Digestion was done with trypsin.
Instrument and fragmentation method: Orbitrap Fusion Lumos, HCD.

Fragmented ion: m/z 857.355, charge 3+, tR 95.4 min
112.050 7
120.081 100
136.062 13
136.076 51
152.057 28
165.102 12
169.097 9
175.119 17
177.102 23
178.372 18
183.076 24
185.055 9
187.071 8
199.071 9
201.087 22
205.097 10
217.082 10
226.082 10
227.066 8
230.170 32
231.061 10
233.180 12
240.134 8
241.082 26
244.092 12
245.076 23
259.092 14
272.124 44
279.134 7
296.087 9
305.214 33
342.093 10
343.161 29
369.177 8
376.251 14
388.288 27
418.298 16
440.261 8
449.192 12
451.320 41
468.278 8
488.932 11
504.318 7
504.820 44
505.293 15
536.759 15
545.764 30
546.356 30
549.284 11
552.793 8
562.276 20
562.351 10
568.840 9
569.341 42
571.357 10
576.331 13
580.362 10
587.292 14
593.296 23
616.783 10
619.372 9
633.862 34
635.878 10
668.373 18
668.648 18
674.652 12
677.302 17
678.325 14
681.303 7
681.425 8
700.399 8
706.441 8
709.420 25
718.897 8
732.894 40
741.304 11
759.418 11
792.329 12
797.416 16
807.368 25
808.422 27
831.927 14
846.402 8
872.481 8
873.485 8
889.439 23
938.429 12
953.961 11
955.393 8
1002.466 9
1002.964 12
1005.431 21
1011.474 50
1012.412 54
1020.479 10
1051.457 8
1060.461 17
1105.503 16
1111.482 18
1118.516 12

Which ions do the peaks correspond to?
Y immonium (136.08), y1 (175.12), tag ion (305.21), y4 (449.19), b2 (549.28), y5 (562.28), y6 (677.30), b3 (678.33), y7 (792.33), b4 (807.37), y8 (955.39), b6-H3PO4 (1005.43), y9 (1012.41), y10 (1111.48), b7-H3PO4 (1118.52)

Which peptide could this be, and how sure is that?
(tmtpro)-EDEEES(ph)LNEVGYDDIGGC(cam)R
Certainty: very strong, 99%

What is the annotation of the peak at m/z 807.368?
Ion b4 is the peak at m/z 807.368: the first 4 residues (EDEE), charge 1+.